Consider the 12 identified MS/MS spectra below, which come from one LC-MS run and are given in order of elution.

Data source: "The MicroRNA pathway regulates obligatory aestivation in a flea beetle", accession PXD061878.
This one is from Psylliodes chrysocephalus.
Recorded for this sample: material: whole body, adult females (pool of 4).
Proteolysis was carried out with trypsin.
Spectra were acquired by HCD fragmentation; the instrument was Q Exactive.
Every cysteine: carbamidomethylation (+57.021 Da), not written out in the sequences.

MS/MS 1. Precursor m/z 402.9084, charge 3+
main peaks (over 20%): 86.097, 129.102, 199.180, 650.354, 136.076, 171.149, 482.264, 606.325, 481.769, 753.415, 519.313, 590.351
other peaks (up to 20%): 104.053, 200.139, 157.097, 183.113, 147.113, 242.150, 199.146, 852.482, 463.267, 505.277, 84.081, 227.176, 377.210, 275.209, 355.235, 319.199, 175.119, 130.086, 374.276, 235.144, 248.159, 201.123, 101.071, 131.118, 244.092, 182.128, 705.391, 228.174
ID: IIQVYSEVKK (high)
Precursor neutral mass: 1205.703 Da
Annotation:
86.097  immonium L/I
129.102  y1-H2O
199.180  a2
136.076  immonium Y
482.264  y8-NH3^2
481.769  y8-H2O^2
753.415  y6
590.351  y5
147.113  y1
242.150  IQ internal
852.482  y7
84.081  immonium K-NH3
227.176  b2
377.210  y6^2
275.209  y2
355.235  b3
130.086  y1-NH3
374.276  y3
101.071  immonium Q

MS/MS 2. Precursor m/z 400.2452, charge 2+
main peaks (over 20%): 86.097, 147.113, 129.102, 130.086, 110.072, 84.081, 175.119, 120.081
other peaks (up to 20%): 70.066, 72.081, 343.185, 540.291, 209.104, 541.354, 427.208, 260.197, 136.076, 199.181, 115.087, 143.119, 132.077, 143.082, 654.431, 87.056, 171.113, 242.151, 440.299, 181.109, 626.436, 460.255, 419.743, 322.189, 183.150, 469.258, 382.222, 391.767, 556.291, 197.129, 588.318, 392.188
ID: HAAFLLK (fairly high)
Precursor neutral mass: 798.476 Da
Annotation:
86.097  immonium L/I
147.113  y1
129.102  y1-H2O
130.086  y1-NH3
110.072  immonium H
84.081  immonium K-NH3
120.081  immonium F
540.291  b5
209.104  b2
427.208  b4
260.197  y2
115.087  AA-CO internal
143.082  AA internal
181.109  a2

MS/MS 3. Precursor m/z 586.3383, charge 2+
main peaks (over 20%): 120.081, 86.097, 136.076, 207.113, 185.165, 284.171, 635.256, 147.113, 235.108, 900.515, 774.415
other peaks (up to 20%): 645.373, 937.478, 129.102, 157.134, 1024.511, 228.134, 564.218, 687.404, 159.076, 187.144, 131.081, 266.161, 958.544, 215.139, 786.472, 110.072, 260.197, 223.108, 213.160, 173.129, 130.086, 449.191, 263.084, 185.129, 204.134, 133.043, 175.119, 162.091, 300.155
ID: SAINVNAEIIK (high)
Precursor neutral mass: 1170.662 Da
Annotation:
86.097  immonium L/I
147.113  y1
900.515  y8
129.102  y1-H2O
687.404  y6
159.076  b2
131.081  a2
786.472  y7
260.197  y2
130.086  y1-NH3
Looks chimeric with: FSYETFIHK, charge 2, m/z 586.30; its peaks: b2 235.108, y2 284.171, y5 645.373, y6 774.415, y7 937.478, y8 1024.511

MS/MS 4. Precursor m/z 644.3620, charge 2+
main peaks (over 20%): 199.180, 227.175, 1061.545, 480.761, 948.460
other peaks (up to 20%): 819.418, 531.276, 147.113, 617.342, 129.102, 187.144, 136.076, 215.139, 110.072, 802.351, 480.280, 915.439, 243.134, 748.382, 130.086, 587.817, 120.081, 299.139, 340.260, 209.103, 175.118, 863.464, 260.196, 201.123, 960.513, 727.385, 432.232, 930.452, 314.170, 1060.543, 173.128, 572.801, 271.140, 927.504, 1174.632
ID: IILEAMHGYIK (high)
Precursor neutral mass: 1286.709 Da
Annotation:
199.180  a2
227.175  b2
1061.545  y9
948.460  y8
819.418  y7
531.276  y9^2
147.113  y1
617.342  y5
129.102  y1-H2O
136.076  immonium Y
215.139  LE-CO internal
110.072  immonium H
480.280  y4
243.134  LE internal
748.382  y6
130.086  y1-NH3
587.817  y10^2
340.260  b3
260.196  y2
930.452  y8-H2O
314.170  LEA internal
1174.632  y10

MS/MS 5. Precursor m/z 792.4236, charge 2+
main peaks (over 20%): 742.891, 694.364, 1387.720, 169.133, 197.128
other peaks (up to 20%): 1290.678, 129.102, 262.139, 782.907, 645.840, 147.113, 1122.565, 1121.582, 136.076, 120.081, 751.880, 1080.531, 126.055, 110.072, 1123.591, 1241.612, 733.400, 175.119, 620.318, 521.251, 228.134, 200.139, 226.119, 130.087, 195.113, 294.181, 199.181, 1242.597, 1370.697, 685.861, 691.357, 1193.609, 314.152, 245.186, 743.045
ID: VPPPINQFSQTIDK (high)
Precursor neutral mass: 1582.833 Da
Annotation:
742.891  y13^2
694.364  y12^2
1387.720  y12
169.133  a2
197.128  b2
1290.678  y11
129.102  y1-H2O
262.139  y2
645.840  y11^2
147.113  y1
120.081  immonium F
1080.531  y9
228.134  IN internal
200.139  IN-CO internal
130.087  y1-NH3
195.113  PP internal
294.181  b3
1370.697  y12-NH3
691.357  y6
1193.609  y10

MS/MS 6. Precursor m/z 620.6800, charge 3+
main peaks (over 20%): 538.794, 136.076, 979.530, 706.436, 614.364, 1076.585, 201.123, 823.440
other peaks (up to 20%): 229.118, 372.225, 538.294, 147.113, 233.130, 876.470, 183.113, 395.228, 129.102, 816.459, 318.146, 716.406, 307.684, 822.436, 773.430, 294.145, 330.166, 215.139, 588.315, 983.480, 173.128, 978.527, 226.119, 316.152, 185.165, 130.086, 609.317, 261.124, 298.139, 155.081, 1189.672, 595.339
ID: LDSLEIITVHLNEHVK (fairly high)
Precursor neutral mass: 1859.018 Da
Annotation:
538.794  y9^2
1076.585  y9
201.123  a2
229.118  b2
147.113  y1
876.470  y7
129.102  y1-H2O
816.459  y14^2
716.406  y12^2
330.166  SLE internal
316.152  b3
130.086  y1-NH3
298.139  b3-H2O
1189.672  y10
595.339  y10^2

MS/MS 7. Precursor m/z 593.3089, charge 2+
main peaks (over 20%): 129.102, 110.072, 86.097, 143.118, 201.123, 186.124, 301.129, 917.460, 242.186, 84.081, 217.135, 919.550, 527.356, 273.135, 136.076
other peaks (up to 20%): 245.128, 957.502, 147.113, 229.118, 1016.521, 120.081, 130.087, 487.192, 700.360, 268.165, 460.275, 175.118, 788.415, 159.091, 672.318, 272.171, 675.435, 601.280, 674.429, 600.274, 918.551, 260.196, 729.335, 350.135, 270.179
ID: DIGSIDEAIPR (high)
Precursor neutral mass: 1184.603 Da
Annotation:
86.097  immonium L/I
201.123  a2
957.502  y9
229.118  b2
700.360  y6
175.118  y1
272.171  y2
601.280  b6

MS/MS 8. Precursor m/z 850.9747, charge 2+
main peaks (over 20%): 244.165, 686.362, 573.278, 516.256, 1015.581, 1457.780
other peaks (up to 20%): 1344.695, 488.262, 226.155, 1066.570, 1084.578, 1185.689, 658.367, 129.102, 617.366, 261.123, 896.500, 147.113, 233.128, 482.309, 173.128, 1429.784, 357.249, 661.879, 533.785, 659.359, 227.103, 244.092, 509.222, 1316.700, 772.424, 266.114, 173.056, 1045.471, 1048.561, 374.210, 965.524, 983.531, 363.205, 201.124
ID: [Gln->pyro-Glu]-QGPLHGLPISTPYIPK (high)
Precursor neutral mass: 1699.935 Da
Annotation:
244.165  y2
686.362  b7
573.278  b6
516.256  b5
1015.581  y9
1457.780  b14
1344.695  b13
488.262  a5
226.155  y2-H2O
1066.570  b11-H2O
1084.578  b11
1185.689  y11
658.367  a7
129.102  y1-H2O
617.366  y5
261.123  PY internal
896.500  b9
147.113  y1
233.128  PY-CO internal
173.128  IS-CO internal
1429.784  a14
357.249  y3
661.879  y12^2
533.785  b11-H2O^2
1316.700  a13
266.114  b3
374.210  PYI internal
965.524  b10-H2O
983.531  b10
201.124  IS internal

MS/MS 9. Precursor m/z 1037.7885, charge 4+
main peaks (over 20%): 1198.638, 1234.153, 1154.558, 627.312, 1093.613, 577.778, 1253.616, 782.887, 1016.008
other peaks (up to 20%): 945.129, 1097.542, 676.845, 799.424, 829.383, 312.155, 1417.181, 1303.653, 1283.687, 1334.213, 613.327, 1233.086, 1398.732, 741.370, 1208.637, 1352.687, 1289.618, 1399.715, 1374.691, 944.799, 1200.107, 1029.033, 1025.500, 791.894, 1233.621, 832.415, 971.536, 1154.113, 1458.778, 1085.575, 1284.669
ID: VSNIHDYPVEVVETVAPEIDAEVLAHIDPNLRPPGNTK (fairly high)
Precursor neutral mass: 4147.125 Da
Annotation:
1198.638  y22^2
1234.153  y23^2
1154.558  b10
627.312  b11^2
1093.613  y10
577.778  b10^2
1253.616  b11
782.887  b14-H2O^2
676.845  b12^2
799.424  y22^3
829.383  b7
1283.687  y24^2
1334.213  y25^2
613.327  y6
1398.732  y26^2
741.370  b13^2
1208.637  y11
1352.687  b12
1029.033  y19^2
1025.500  b9
791.894  b14^2
832.415  b15-H2O^2
971.536  y18^2
1458.778  y13
1085.575  y20^2

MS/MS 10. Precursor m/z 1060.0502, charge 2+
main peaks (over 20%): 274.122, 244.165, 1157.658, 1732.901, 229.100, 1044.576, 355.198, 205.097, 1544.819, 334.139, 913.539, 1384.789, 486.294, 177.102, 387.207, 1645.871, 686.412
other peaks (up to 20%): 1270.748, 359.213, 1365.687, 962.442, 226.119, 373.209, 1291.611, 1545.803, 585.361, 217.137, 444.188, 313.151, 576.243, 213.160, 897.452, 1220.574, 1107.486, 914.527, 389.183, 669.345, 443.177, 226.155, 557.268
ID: AAMISTCNILMNLTVLEPK (high)
Precursor neutral mass: 2118.086 Da
Annotation:
274.122  b3
244.165  y2
1157.658  y10
1732.901  y15
1044.576  y9
355.198  y3-H2O
1544.819  y13
913.539  y8
1384.789  y12
486.294  y4
387.207  b4
1645.871  y14
686.412  y6
1270.748  y11
359.213  a4
962.442  b9
373.209  y3
585.361  y5
213.160  VL internal
226.155  y2-H2O

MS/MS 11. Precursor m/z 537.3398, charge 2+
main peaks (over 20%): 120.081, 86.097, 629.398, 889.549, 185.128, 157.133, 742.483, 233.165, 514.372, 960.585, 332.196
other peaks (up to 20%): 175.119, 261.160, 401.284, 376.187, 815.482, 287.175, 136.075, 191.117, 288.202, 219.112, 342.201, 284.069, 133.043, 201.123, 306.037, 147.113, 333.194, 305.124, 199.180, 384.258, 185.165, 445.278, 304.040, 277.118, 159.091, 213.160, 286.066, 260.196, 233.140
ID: LAFLDILLR (high)
Precursor neutral mass: 1072.665 Da
Annotation:
120.081  immonium F
86.097  immonium L/I
629.398  y5
889.549  y7
185.128  b2
157.133  a2
742.483  y6
233.165  FL-CO internal
514.372  y4
960.585  y8
332.196  b3
175.119  y1
261.160  FL internal
401.284  y3
376.187  FLD internal
191.117  AF-CO internal
288.202  y2
219.112  AF internal
342.201  LDI internal
384.258  y3-NH3
445.278  b4

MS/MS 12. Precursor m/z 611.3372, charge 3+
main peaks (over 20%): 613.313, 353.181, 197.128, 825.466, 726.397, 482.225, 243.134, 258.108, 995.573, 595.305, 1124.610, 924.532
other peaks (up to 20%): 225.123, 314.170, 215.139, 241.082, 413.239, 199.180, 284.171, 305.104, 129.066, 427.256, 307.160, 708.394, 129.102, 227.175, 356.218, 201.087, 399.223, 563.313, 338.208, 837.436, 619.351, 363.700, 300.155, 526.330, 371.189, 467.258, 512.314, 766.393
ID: [Gln->pyro-Glu]-QIQELIEAVVLPMTHK (high)
Precursor neutral mass: 1830.990 Da
Annotation:
613.313  y5
353.181  b3
197.128  a2
825.466  y7
726.397  y6
482.225  b4
243.134  EL internal
258.108  QE internal
995.573  y9
595.305  b5
1124.610  y10
924.532  y8
225.123  b2
314.170  IEA internal
215.139  EL-CO internal
413.239  y7^2
199.180  LI-CO internal
284.171  y2
427.256  LIEA internal
307.160  y5^2
708.394  b6
129.102  y1-H2O
227.175  LI internal
356.218  ELI internal
201.087  EA internal
399.223  EAVV internal
338.208  ELI-H2O internal
837.436  b7
619.351  y11^2
363.700  y6^2
300.155  EAV internal